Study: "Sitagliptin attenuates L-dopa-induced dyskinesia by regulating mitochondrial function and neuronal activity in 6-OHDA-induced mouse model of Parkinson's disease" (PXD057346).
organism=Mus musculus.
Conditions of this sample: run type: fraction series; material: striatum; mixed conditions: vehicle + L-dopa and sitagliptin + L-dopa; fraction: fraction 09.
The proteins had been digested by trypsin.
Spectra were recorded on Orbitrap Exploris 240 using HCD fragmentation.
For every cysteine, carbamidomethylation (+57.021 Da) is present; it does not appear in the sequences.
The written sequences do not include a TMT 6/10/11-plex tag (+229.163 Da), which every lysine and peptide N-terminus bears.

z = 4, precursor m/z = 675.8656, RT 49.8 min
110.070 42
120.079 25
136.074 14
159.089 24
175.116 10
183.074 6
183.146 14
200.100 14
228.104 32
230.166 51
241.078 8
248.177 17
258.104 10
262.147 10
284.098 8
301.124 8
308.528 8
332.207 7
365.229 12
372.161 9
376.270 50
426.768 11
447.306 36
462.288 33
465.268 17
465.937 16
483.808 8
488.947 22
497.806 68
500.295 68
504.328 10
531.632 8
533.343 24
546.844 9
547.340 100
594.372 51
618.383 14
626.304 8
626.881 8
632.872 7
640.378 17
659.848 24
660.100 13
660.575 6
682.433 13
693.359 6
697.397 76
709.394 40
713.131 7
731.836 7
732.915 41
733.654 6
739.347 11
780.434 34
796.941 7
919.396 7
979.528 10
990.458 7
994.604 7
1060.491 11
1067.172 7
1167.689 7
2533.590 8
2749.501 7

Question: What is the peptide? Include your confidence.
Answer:
#1 GKAHAAVWNAQEAQADFAK: firm

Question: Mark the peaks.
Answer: 110.070: Imm-H | 120.079: Imm-F | 159.089: Imm-W | 200.100: internal AQ | 230.166: tag ion | 258.104: internal QE | 301.124: internal WN | 308.528: b5^3 | 332.207: b6^3 | 365.229: b7^3 | 372.161: internal WNA | 376.270: y1 | 426.768: b4^2 | 447.306: y2 | 462.288: b5^2 | 465.268: b9^3 | 488.947: b10^3 | 497.806: b6^2 | 531.632: b11^3 | 547.340: b7^2 | 594.372: y3 | 640.378: b8^2 | 697.397: b9^2 | 709.394: y4 | 732.915: b10^2 | 780.434: y5 | 796.941: b11^2 | 979.528: y7 | 994.604: b6

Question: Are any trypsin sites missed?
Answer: Number missed: 1, directly after K2.

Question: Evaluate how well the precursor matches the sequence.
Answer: The m/z calculates to 675.8761, so the error is -15.5 ppm.